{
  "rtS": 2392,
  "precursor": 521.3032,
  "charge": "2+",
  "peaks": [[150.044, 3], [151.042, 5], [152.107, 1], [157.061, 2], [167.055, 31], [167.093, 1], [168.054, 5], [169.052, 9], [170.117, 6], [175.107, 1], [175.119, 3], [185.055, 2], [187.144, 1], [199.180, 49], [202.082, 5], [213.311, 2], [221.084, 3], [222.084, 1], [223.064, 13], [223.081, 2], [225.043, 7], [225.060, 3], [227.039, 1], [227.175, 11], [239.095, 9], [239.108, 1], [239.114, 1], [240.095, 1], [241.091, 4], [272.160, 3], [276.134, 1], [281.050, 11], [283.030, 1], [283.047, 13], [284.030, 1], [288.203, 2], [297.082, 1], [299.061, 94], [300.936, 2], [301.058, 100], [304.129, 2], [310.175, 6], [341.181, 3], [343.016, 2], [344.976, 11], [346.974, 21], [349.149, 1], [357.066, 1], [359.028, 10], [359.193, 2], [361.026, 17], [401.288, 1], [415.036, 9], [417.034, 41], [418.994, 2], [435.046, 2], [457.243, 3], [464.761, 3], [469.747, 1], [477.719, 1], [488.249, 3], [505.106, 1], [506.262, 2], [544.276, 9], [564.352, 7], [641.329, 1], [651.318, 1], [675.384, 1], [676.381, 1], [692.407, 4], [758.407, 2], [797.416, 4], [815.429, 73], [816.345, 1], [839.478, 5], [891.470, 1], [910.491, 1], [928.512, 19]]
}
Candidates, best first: {"LLGK(hib)SFYK": "90%"}
Modifications: hydroxyisobutyrylation on K4
Elemental formula: C51H80N10O13
Calculated monoisotopic mass: 1040.5906 Da
Intensity explained: 27%
Cleavages seen: 6 of 7
Measured neutral mass: 1040.592 Da
Marked peaks: a2 at 199.180, b2 at 227.175, y2 at 310.175, GK(hib)S-18 internal at 341.181, GK(hib)S internal at 359.193, y3 at 457.243, y7^2 at 464.761, GK(hib)SF internal at 506.262, y4 at 544.276, y5 at 758.407, y6-18 at 797.416, y6 at 815.429, y7 at 928.512

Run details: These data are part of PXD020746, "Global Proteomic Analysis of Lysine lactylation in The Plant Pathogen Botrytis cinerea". Proteome-wide survey of lysine lactylation in the necrotrophic plant pathogen Botrytis cinerea. Mycelial proteins from a pooled set of cultures were digested, lactylated peptides were enriched with a pan anti-lactyllysine antibody and identified by LC-MS/MS; there is no comparison between conditions. The sample: organism: Botrytis cinerea; strain: B05.10; material: mycelium; genotype: wild type; medium: YEPD; extract: anti-lactyllysine enriched tryptic peptides. The enzyme used for digestion was trypsin. Fragment spectra were generated by HCD and measured on Q Exactive HF.